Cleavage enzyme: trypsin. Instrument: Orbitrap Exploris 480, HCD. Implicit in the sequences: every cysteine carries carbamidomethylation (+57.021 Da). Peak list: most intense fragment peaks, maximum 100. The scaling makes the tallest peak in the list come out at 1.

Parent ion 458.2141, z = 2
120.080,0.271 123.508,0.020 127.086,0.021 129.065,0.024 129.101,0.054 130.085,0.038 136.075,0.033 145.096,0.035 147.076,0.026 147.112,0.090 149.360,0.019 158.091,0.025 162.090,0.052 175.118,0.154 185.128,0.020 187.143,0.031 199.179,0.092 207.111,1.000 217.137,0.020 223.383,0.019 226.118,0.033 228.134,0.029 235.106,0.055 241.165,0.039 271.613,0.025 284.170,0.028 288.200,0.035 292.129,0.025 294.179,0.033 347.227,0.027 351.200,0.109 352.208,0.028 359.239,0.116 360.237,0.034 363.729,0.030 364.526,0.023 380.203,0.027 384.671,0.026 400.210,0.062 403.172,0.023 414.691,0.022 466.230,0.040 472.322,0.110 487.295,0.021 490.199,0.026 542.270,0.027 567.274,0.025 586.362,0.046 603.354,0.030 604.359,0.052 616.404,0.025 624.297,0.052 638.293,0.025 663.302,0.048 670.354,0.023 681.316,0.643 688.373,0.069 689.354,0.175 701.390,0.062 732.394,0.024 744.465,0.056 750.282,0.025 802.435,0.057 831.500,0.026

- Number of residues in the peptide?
  Its length is 9 residues.

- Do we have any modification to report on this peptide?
  Modifications to report: none.

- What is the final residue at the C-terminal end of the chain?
  K, that is, lysine.

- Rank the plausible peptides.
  {"SFGGTDGFK": 0.99}

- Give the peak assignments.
  120.080: Imm-F
129.101: y1-H2O
130.085: y1-NH3
147.112: y1
207.111: a2
235.106: b2
292.129: b3
294.179: y2
351.200: y3
414.691: y8²⁺
466.230: y4
567.274: y5
624.297: y6
663.302: y7-H2O
681.316: y7

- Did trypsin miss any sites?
  Zero missed sites.